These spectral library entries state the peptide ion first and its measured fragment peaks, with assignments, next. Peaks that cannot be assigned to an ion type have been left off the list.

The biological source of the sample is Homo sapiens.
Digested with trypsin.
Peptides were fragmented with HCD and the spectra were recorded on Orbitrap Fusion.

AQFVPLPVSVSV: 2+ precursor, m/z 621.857
118.09  108 "y1"
120.08  109 "immonium F"
169.13  142 "internal VP-CO"
183.08  290 "b2-NH3"
183.15  90 "internal PL-CO"
187.11  174 "y2-H2O"
197.13  131 "internal VP"
200.10  920 "b2"
205.12  845 "y2"
211.14  130 "internal PL"
266.15  391 "internal PVS-H2O"
274.14  58 "internal SVS"
284.16  220 "internal PVS"
308.20  80 "internal PLP"
347.17  999 "b3"
383.23  137 "internal PVSV"
391.22  62 "y4"
407.27  277 "internal VPLP"
418.25  170 "a4"
446.24  331 "b4"
470.26  142 "internal PVSVS"
494.30  115 "internal PLPVS"
543.29  87 "b5"
587.34  556 "y6"
593.37  98 "internal PLPVSV"
656.38  359 "b6"
797.48  237 "y8"
921.52  93 "b9-H2O"
939.53  77 "b9"
Conf.: high, 99%

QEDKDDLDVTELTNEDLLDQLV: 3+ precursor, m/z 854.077
118.09  144 "y1"
231.17  394 "y2"
244.09  272 "internal NE"
357.18  190 "internal LDQ"
474.26  173 "y4"
529.74  406 "b9²⁺"
580.26  224 "b10²⁺"
635.78  193 "b11-H2O²⁺"
644.78  513 "b11²⁺"
701.32  432 "b12²⁺"
751.85  305 "b13²⁺"
873.39  184 "b15²⁺"
987.45  241 "b17²⁺"
987.95  354 "b17²⁺ iso1"
1035.48  165 "b18-NH3²⁺"
1043.99  312 "b18²⁺"
1101.50  149 "b19²⁺"
1157.02  250 "b20-NH3²⁺"
1159.58  161 "y10"
1165.53  999 "b20²⁺"
1213.56  177 "b21-NH3²⁺"
1222.07  190 "b21²⁺"
Conf.: high, 99%

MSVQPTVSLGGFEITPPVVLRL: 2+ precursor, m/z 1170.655
288.20  69 "y2"
401.29  96 "y3"
446.21  219 "b4"
500.36  133 "y4"
725.36  70 "b7-H2O"
743.38  251 "b7"
793.53  999 "y7"
894.58  305 "y8"
943.49  110 "b9"
948.05  320 "y18²⁺"
1007.66  81 "y9"
1012.08  96 "y19²⁺"
1012.58  141 "y19²⁺ iso1"
1136.71  90 "y10"
1204.60  72 "b12"
1397.82  189 "y13"
1446.74  103 "b14"
1547.78  219 "b15"
1597.94  148 "y15"
Conf.: high, 99%

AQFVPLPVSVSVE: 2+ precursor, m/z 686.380
148.06  223 "y1"
187.11  109 "internal VS"
200.10  314 "b2"
247.13  222 "y2"
334.16  214 "y3"
347.17  599 "b3"
375.20  78 "internal QFV"
407.27  75 "internal VPLP"
418.25  204 "a4"
446.24  961 "b4"
520.26  278 "y5"
656.38  538 "b6"
716.38  874 "y7"
852.50  312 "b8"
926.52  999 "y9"
939.53  66 "b9"
1025.59  67 "y10"
1038.60  170 "b10"
1107.62  184 "b11-H2O"
1125.63  159 "b11"
1224.70  71 "b12"
Conf.: high, 99%